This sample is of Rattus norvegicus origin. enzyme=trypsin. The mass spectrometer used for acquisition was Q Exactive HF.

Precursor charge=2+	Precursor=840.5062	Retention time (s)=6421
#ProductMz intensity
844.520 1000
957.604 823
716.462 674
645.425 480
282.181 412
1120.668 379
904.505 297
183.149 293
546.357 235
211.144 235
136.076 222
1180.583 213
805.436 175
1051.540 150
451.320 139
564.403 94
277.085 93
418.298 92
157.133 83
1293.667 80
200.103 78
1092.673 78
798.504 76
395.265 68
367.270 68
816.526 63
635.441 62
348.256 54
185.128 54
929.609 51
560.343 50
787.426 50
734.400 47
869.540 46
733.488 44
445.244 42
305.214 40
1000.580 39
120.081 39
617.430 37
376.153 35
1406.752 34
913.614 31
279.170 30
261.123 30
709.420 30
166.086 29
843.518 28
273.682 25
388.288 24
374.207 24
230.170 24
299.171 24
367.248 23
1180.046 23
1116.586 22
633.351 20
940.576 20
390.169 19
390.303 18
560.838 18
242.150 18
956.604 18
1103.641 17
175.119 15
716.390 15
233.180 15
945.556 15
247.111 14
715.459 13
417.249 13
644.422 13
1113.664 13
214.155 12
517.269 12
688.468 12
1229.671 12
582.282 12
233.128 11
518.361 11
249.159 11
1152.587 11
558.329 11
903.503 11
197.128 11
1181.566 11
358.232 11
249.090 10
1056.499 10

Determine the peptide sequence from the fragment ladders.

At charge 2+, a precursor m/z of 840.5062 gives a neutral mass of 1678.998 Da.

y series from the C-terminal end, starting value H2O + H+ (19.018):
y1 166.086: +147.068 = F
y2 279.170: +113.084 = L/I
y? 560.343: +281.173 = residues not identified by this step
Subtracting the last y ion from MH+: 1119.66 = residues not identified by this step

b-ion series, N-terminus onward, starting at 1.007 (a proton):
b1 418.298: +417.291 = L/I with the terminal +304.21
b2 546.357: +128.059 = Q
b3 645.425: +99.068 = V
b4 716.462: +71.037 = A
b5 844.520: +128.058 = Q
b6 957.604: +113.084 = L/I
b7 1120.668: +163.064 = Y

Putting the steps together: (+304.21)-LQVAQLY[281.173]LF. This is not a full sequence. L = Leu or Ile.

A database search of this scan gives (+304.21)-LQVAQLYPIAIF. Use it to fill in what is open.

281.173: PIA, 281.174 by calculation
Whole peptide: calculated 1678.998 Da, measured 1678.998.

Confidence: 99%
Ions assigned: 166.086 (y1), 279.170 (y2), 560.343 (y5), 418.298 (b1), 546.357 (b2), 645.425 (b3), 716.462 (b4), 844.520 (b5), 957.604 (b6), 1120.668 (b7), 940.576 (b6-NH3), 1103.641 (b7-NH3), 390.303 (a1), 518.361 (a2), 617.430 (a3), 688.468 (a4), 816.526 (a5), 929.609 (a6), 1092.673 (a7), 157.133 (int. IA-CO), 183.149 (int. PI-CO), 185.128 (int. IA), 200.103 (int. AQ), 211.144 (int. PI), 214.155 (int. QL-CO), 233.128 (int. YP-CO), 242.150 (int. QL), 261.123 (int. YP), 282.181 (int. PIA), 299.171 (int. QVA), 374.207 (int. LYP), 395.265 (int. PIAI), 445.244 (int. YPIA), 120.081 (imm(F)), 136.076 (imm(Y)), 305.214 (cleaved tag)